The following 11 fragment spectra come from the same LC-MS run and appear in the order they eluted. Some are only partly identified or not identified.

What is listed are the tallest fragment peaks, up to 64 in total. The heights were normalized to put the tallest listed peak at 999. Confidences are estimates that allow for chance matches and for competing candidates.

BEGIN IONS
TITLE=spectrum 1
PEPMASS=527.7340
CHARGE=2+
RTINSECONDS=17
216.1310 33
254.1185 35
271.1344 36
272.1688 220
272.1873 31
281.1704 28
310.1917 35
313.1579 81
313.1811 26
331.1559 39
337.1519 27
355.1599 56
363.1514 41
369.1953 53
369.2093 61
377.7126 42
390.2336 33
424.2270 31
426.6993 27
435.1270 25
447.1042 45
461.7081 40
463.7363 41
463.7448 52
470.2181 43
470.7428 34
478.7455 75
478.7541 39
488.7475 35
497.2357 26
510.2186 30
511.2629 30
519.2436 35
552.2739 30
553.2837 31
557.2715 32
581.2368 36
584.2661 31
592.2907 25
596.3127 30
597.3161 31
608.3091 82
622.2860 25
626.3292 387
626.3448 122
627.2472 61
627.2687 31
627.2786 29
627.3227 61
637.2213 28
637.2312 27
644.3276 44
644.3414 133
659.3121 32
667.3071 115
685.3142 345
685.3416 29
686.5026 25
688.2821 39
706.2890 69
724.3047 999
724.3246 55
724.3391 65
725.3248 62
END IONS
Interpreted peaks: 272.1688 (y2 +PR), 627.2472 (y5 +SST(+79.97)), 724.3047 (y6 +P), 426.6993 (y7²⁺ +K), 470.2181 (y8²⁺ +S), 331.1559 (b3 +DSK), 626.3292 (y6-H3PO4), 706.2890 (y6-H2O), 377.7126 (y7-H3PO4²⁺), 461.7081 (y8-NH3²⁺), 497.2357 (b5-H2O), 584.2661 (b6-H2O), 685.3142 (b7-H3PO4), 478.7455 (p-H3PO4²⁺), 216.1310 (internal-SK)
Peptide: DSKPSST(+79.97)PR
Conf.: 0.65
Also possible: DSKPSS(+79.97)TPR (0.20); DSKPS(+79.97)STPR (0.10)
Precursor neutral mass: 1053.453 Da

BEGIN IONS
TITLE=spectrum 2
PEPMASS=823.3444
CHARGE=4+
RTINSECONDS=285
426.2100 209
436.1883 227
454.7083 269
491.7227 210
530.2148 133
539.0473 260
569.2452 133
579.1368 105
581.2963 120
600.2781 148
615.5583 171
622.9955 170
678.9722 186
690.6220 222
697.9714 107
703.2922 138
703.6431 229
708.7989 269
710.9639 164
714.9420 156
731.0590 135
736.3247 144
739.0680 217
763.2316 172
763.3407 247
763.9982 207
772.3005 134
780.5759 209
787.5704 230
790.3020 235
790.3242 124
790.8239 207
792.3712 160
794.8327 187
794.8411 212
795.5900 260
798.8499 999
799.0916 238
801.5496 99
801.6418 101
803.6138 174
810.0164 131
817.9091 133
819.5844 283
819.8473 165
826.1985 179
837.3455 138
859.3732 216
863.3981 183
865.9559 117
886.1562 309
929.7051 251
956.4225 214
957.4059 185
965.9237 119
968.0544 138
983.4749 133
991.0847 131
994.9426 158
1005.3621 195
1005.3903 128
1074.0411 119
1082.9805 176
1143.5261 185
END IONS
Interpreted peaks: 1005.3903 (y11), 837.3455 (y30³⁺), 530.2148 (b6), 956.4225 (b23-H2O²⁺), 798.8499 (p-H3PO4⁴⁺)
Peptide: DGQGTAGGHGSGGGQRPGGGHGSGGGQGPGDGHGS(+79.97)GGGK
Conf.: 0.25
Also possible: DGQGTAGGHGS(+79.97)GGGQRPGGGHGSGGGQGPGDGHGSGGGK (0.15); DGQGTAGGHGSGGGQRPGGGHGS(+79.97)GGGQGPGDGHGSGGGK (0.10); DGQGT(+79.97)AGGHGSGGGQRPGGGHGSGGGQGPGDGHGSGGGK (0.05)
Precursor neutral mass: 3289.348 Da

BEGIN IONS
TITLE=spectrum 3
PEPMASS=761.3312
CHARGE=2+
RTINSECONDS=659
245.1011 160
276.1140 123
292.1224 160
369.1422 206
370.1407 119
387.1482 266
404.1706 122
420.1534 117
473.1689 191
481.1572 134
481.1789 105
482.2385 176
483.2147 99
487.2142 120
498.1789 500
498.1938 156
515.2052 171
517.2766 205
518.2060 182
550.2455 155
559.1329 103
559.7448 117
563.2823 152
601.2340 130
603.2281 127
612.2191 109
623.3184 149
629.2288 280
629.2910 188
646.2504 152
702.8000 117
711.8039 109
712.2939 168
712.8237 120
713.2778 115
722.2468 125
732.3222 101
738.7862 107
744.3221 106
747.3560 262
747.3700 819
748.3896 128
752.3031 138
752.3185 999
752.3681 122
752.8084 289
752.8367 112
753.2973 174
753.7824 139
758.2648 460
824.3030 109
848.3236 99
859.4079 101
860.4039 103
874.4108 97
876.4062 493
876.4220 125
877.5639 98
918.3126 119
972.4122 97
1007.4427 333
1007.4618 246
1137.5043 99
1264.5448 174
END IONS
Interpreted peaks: 517.2766 (y4), 747.3700 (y6 +TE), 876.4062 (y7 +E), 1007.4427 (y8 +M), 1264.5448 (y10 +EQ), 387.1482 (b3 +QEE), 515.2052 (b4 +Q), 646.2504 (b5 +M), 629.2910 (y5-NH3), 559.7448 (y9-NH3²⁺), 369.1422 (b3-H2O), 498.1789 (b4-NH3), 629.2288 (b5-NH3), 758.2648 (b6-NH3), 487.2142 (a4), 752.3185 (p-H2O²⁺), 752.8084 (p-NH3²⁺)
Peptide: QEEQMETEQQNK
Conf.: 0.99
Chemical formula: C59H96N18O27S
Precursor error: +4.3 ppm
Cleavages seen: 6 of 11
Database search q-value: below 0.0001
Precursor neutral mass: 1520.648 Da

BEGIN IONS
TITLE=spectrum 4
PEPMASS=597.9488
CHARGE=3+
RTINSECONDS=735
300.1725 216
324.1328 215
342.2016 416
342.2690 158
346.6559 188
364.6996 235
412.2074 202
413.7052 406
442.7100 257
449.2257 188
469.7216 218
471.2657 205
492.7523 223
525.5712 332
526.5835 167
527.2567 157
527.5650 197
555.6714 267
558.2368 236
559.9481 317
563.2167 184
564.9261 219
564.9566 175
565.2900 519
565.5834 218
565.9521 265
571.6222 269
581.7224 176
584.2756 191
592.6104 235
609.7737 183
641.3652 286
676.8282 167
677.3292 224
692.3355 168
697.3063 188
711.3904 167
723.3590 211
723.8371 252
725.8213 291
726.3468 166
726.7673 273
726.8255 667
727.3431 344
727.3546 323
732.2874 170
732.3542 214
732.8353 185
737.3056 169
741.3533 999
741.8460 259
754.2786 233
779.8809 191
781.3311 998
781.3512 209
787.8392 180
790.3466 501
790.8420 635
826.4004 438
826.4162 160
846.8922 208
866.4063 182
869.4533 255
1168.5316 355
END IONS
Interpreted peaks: 727.3431 (y6), 826.4004 (y7 +V), 413.7052 (y7²⁺), 449.2257 (y8²⁺ +A), 697.3063 (y12²⁺), 725.8213 (y13²⁺ +G), 790.3466 (y14²⁺ +E), 846.8922 (y15²⁺ +I), 564.9261 (y15³⁺), 342.2016 (b3 +VIE), 641.3652 (b6 +GKN), 787.8392 (b14²⁺), 527.2567 (y10-H3PO4²⁺), 584.2756 (y11-H3PO4²⁺), 676.8282 (y13-H3PO4²⁺), 741.3533 (y14-H3PO4²⁺), 781.3311 (y14-H2O²⁺), 565.2900 (p-H3PO4³⁺), 324.1328 (internal-DHA), 677.3292 (y13-H3PO4²⁺ 13C), 790.8420 (y14²⁺ 13C)
Peptide: VIEGKNS(+79.97)SAVEQDHAK
Conf.: 0.50
Also possible: VIEGKNSS(+79.97)AVEQDHAK (0.50)
Precursor neutral mass: 1790.825 Da

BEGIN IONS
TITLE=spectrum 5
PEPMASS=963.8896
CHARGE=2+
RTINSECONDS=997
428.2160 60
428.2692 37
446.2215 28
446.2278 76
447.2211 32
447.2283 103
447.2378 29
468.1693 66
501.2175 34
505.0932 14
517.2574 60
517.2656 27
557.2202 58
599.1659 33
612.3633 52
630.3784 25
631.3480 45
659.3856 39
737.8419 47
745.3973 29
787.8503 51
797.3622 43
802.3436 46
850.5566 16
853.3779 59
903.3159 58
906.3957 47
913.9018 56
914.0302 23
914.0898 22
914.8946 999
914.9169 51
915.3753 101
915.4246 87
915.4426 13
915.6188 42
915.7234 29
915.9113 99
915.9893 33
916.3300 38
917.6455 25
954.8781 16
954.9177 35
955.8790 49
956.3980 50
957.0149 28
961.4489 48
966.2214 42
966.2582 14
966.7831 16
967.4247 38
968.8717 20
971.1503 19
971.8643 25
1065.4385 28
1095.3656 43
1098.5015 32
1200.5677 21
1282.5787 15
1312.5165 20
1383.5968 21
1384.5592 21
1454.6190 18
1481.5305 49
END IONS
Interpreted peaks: 446.2215 (y4), 517.2656 (y5 +A), 961.4489 (y9), 1098.5015 (y10 +H), 599.1659 (b6), 1095.3656 (b10), 1481.5305 (b14), 428.2160 (y4-H2O), 1454.6190 (y14-H2O), 1312.5165 (b13-H3PO4), 914.8946 (p-H3PO4²⁺), 954.8781 (p-H2O²⁺)
Peptide: GS(+79.97)ETGSETHESDLAPSDK
Conf.: 0.30
Also possible: GSETGS(+79.97)ETHESDLAPSDK (0.25); GSET(+79.97)GSETHESDLAPSDK (0.20); GSETGSET(+79.97)HESDLAPSDK (0.10)
Precursor neutral mass: 1925.765 Da

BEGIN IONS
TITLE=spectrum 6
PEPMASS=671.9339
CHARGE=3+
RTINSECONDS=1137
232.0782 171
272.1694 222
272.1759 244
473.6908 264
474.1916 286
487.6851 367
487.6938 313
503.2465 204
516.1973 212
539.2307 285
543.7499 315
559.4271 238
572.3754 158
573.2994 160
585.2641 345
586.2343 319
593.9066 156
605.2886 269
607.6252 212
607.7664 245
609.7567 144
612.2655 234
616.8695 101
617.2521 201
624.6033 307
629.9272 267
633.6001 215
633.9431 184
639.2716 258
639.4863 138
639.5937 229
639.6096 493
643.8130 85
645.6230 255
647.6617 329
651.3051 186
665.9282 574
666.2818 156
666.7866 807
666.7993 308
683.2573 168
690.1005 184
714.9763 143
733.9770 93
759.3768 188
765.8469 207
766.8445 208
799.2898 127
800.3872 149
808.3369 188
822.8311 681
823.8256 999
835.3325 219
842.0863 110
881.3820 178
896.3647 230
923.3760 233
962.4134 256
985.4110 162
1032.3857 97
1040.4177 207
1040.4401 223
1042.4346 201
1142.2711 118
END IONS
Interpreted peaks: 272.1694 (y2 +PR), 573.2994 (y5 +AET), 759.3768 (y6 +W), 1040.4177 (y9 +GS(+79.97)G), 666.2818 (y12²⁺ +PGH), 487.6938 (b8²⁺), 516.1973 (b9²⁺ +G), 585.2641 (b5-H3PO4), 822.8311 (b15-H3PO4²⁺), 639.2716 (p-H3PO4³⁺), 665.9282 (p-H2O³⁺), 639.6096 (p-H3PO4³⁺ 13C)
Peptide: TERDT(+79.97)PGHGS(+79.97)GWAETPR
Conf.: 0.50
Also possible: T(+79.97)ERDTPGHGS(+79.97)GWAETPR (0.25); TERDT(+79.97)PGHGSGWAET(+79.97)PR (0.10); T(+79.97)ERDTPGHGSGWAET(+79.97)PR (0.05)
Precursor neutral mass: 2012.780 Da

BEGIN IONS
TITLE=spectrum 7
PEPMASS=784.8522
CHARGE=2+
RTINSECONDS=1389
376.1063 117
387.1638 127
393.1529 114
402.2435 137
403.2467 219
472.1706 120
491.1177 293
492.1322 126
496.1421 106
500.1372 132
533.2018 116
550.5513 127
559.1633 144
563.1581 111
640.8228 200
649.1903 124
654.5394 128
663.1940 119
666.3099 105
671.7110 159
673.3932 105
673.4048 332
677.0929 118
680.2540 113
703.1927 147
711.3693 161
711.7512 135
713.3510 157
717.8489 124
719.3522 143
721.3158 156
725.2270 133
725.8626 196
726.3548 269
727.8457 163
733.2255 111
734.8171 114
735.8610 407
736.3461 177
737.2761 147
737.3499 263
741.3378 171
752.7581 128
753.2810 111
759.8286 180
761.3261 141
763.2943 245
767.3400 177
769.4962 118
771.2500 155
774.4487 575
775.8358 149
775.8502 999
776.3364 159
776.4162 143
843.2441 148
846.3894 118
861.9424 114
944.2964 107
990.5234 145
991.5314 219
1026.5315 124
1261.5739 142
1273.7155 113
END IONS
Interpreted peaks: 402.2435 (y3 +VQR), 673.4048 (y6 +TGL), 774.4487 (y7 +T), 990.5234 (y9 +SE), 491.1177 (b4-NH3), 649.1903 (b6-NH3), 735.8610 (p-H3PO4²⁺), 775.8502 (p-H2O²⁺), 776.3364 (p-NH3²⁺)
Peptide: QPS(+79.97)DASETTGLVQR
Conf.: 0.90
Chemical formula: C60H102N19O28P
Precursor error: +1.2 ppm
Cleavages seen: 4 of 13
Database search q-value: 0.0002
Precursor neutral mass: 1567.690 Da

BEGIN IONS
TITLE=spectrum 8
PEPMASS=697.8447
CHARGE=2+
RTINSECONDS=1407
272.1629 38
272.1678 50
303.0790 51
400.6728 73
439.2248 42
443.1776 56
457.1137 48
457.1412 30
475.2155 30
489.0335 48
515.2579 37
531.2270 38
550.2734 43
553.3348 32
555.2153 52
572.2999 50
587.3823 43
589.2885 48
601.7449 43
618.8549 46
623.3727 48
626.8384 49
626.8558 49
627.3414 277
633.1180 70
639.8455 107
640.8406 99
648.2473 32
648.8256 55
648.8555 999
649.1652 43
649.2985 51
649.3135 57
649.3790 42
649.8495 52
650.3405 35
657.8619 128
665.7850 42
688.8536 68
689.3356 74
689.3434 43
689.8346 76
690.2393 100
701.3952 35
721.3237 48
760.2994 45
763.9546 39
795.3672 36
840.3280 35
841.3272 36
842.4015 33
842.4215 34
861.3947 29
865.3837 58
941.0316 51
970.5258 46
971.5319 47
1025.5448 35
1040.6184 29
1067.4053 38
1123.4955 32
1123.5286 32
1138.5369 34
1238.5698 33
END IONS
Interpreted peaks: 272.1678 (y2 +PR), 970.5258 (y9), 1238.5698 (y11 +TS(+79.97)), 840.3280 (b7), 1123.5286 (b10 +VAL), 1025.5448 (b10-H3PO4), 648.8555 (p-H3PO4²⁺), 689.3356 (p-NH3²⁺), 689.8346 (p-NH3²⁺ 13C), 841.3272 (b7 13C), 971.5319 (y9 13C)
Peptide: RTS(+79.97)SEQAVALPR
Conf.: 0.60
Also possible: RT(+79.97)SSEQAVALPR (0.20); RTSS(+79.97)EQAVALPR (0.05)
Precursor neutral mass: 1393.675 Da

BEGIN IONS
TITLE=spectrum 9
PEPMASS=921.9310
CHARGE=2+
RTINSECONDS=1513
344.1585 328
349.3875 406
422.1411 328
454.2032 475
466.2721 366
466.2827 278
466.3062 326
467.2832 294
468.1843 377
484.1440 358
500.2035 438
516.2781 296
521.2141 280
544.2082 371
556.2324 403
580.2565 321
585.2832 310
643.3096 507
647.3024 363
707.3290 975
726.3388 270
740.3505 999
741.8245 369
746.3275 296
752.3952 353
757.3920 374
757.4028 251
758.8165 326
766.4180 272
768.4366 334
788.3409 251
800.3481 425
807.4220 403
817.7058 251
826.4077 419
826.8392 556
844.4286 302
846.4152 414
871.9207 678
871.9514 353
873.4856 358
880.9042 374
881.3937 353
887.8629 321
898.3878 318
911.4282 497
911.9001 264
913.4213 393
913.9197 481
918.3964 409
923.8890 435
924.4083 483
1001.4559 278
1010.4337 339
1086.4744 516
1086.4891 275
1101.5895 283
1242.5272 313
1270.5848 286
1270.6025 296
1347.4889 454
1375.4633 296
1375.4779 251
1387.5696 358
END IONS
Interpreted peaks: 898.3878 (y8), 1086.4744 (y10 +ST), 1270.5848 (y12 +AI), 757.3920 (b7), 844.4286 (b8 +S), 1101.5895 (y11-H3PO4), 454.2032 (b4-H2O), 556.2324 (b5-NH3), 740.3505 (b7-NH3), 826.4077 (b8-H2O), 913.4213 (p-NH3²⁺), 913.9197 (p-NH3²⁺ 13C)
Peptide: QNQTTAISTPASS(+79.97)EISK
Conf.: 0.50
Also possible: QNQTTAISTPAS(+79.97)SEISK (0.30); QNQTTAIST(+79.97)PASSEISK (0.05)
Precursor neutral mass: 1841.847 Da

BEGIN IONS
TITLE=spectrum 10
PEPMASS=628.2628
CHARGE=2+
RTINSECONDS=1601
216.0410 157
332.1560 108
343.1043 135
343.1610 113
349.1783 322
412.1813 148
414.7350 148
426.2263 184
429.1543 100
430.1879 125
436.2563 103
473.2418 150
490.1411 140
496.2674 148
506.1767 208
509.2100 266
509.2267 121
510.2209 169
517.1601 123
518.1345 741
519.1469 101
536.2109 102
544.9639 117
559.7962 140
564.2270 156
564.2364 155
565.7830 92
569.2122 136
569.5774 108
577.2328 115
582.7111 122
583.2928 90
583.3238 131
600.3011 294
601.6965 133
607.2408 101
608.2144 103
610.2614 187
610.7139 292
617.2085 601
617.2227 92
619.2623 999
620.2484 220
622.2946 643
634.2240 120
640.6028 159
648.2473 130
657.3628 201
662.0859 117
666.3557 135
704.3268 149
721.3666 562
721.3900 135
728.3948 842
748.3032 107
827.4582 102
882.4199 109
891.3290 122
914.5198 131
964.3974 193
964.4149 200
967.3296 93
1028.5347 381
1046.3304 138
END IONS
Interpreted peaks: 349.1783 (y3 +SSR), 509.2100 (y4 +C(+57.02)), 622.2946 (y5 +L), 721.3666 (y6 +V), 964.3974 (y7 +Y(+79.97)), 564.2364 (y8²⁺ +Y), 634.2240 (b4), 332.1560 (y3-NH3), 704.3268 (y6-NH3), 518.1345 (b3-NH3), 617.2085 (b4-NH3), 619.2623 (p-H2O²⁺), 216.0410 (imm Y(ph))
Peptide: QYY(+79.97)VLC(+57.02)SSR
Conf.: 0.98
Chemical formula: C51H79N14O19PS
Precursor error: +0.5 ppm
Cleavages seen: 6 of 8
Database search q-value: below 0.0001
Precursor neutral mass: 1254.511 Da

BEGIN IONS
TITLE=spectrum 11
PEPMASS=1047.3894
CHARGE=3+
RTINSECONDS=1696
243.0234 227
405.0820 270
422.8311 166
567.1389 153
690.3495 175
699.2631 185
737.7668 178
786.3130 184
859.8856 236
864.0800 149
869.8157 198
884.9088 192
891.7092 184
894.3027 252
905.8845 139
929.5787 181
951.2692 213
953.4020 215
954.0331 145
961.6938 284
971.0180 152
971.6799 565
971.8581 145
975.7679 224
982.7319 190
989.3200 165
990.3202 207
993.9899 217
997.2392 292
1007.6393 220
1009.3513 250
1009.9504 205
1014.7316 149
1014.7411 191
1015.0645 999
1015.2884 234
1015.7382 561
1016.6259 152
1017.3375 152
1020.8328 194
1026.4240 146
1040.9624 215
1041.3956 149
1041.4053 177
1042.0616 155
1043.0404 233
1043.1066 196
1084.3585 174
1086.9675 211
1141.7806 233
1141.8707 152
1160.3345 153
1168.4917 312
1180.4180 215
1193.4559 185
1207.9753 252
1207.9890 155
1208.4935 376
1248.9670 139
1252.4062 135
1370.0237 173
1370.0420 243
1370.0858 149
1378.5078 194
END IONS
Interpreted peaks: 1207.9753 (y20²⁺), 1084.3585 (b18²⁺), 1141.8707 (b19²⁺ +D), 869.8157 (b15-H3PO4²⁺), 1014.7316 (p-H3PO4³⁺), 1041.3956 (p-H2O³⁺)
Peptide: S(+79.97)QSDLDDQHDY(+79.97)DSVASDEDTDQEPLR
Conf.: 0.25
Also possible: S(+79.97)QSDLDDQHDYDS(+79.97)VASDEDTDQEPLR (0.15); S(+79.97)QSDLDDQHDYDSVAS(+79.97)DEDTDQEPLR (0.05)
Precursor neutral mass: 3139.146 Da

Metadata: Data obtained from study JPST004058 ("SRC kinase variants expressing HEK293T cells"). Organism(s): Homo sapiens. Conditions of this sample: strain: HEK293T; material: cell lysate; extract: TiO2 phosphopeptide enrichment. Proteins were digested with trypsin.